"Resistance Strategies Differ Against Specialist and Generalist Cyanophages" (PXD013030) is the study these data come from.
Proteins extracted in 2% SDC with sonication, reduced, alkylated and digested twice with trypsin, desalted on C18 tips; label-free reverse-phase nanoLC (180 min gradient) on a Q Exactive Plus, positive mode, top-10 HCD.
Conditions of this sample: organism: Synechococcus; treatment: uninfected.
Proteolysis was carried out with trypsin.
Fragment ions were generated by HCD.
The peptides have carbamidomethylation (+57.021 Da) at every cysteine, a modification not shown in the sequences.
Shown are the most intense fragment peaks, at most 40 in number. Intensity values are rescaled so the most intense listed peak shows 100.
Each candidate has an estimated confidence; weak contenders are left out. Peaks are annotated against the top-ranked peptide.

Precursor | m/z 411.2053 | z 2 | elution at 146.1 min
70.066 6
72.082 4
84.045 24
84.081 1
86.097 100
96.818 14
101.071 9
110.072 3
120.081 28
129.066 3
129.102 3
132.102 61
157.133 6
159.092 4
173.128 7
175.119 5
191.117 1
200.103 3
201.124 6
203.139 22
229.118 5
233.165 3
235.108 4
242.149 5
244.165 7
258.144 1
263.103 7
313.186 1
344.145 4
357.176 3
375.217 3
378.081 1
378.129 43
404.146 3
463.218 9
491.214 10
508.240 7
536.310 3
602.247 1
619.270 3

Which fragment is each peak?
84.045: imm(Q-NH3) | 86.097: imm(L/I) | 101.071: imm(Q) | 120.081: imm(F) | 132.102: y1 | 200.103: internal-QA | 201.124: internal-DL-CO | 203.139: y2 | 229.118: internal-DL | 235.108: a2 | 242.149: internal-LQ | 263.103: b2 | 313.186: y3-H2O | 344.145: internal-DDL | 357.176: internal-DLQ | 378.129: b3 | 463.218: a4 | 491.214: b4 | 602.247: b5-NH3 | 619.270: b5

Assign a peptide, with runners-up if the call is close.
FDDLQAL (confidence 0.98)

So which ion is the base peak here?
For m/z 86.097, the assignment is imm(L/I): the immonium ion of leucine or isoleucine.